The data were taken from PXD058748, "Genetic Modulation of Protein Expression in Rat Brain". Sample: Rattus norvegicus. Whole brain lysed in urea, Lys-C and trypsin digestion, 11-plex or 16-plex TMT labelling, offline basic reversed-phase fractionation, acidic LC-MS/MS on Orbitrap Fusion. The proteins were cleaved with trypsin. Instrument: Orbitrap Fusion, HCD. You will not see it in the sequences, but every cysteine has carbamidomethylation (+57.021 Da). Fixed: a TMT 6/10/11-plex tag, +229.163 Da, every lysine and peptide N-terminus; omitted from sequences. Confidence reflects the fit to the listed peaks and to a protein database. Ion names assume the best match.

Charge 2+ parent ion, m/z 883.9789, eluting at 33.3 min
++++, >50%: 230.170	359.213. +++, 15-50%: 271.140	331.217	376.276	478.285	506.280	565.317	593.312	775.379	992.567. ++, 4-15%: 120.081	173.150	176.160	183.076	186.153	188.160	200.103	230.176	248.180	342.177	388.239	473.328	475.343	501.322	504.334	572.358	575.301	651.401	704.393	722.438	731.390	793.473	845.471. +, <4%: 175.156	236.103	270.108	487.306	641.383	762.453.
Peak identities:
  230.170 tag ion
  331.217 b1+
  376.276 y1+
  388.239 b2+
  473.328 a3+
  475.343 y2+
  501.322 b3+
  572.358 b4+
  762.453 y5+
  845.471 b6+
Sequence: TGIACLCGTEVK
How sure: 99%
Mods: only the fixed ones
Elemental formula: C69[13C]8H133N17[15N]2O23S2
Theoretical neutral mass: 1765.9472 Da
Error: -2.2 ppm
Explained intensity: 39%
Backbone bonds with an ion: 8 of 11
Protein's organism: Rattus norvegicus
Stretches of unproven order: C5-L6, G8-E10